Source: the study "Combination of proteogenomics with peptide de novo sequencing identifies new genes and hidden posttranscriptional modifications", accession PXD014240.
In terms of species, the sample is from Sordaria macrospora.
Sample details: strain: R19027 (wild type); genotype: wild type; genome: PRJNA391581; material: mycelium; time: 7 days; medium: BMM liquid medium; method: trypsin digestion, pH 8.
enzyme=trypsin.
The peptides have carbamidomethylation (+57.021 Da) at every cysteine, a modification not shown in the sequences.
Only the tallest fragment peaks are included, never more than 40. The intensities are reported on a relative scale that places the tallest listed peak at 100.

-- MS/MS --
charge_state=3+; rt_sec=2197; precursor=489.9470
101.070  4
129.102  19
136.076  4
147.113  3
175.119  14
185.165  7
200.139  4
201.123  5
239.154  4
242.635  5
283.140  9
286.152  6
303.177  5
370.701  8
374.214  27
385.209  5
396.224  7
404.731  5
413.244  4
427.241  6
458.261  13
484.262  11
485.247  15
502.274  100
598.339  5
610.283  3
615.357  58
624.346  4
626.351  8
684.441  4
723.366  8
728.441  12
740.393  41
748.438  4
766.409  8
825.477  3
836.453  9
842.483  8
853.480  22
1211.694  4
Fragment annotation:
immonium Q: 101.070
y1+: 175.119
internal-PAN: 283.140
y2-NH3+: 286.152
y2+: 303.177
b7++: 370.701
y3+: 374.214
internal-LPAN: 396.224
b8++: 427.241
b4+: 458.261
y4-H2O+: 484.262
y4-NH3+: 485.247
y4+: 502.274
y5+: 615.357
b6+: 626.351
b7-NH3+: 723.366
y6+: 728.441
b7+: 740.393
b8-NH3+: 836.453
y7+: 842.483
b8+: 853.480
Rank 1: TKDLPANLLQAQR
Confidence: fairly confident
Other contenders: KTDLPANLLQAQR - doubtful
These differ by one swap of neighbours.
Modified residues: none | Calculated monoisotopic mass: 1466.8205 Da | Precursor error: -0.9 ppm | Matched intensity: 80% | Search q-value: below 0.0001 | Protein: 6-phosphogluconate dehydrogenase, decarboxylating (SMACR_02832, A0A8S9A005) | Protein positions: 437-449 | Species: Sordaria macrospora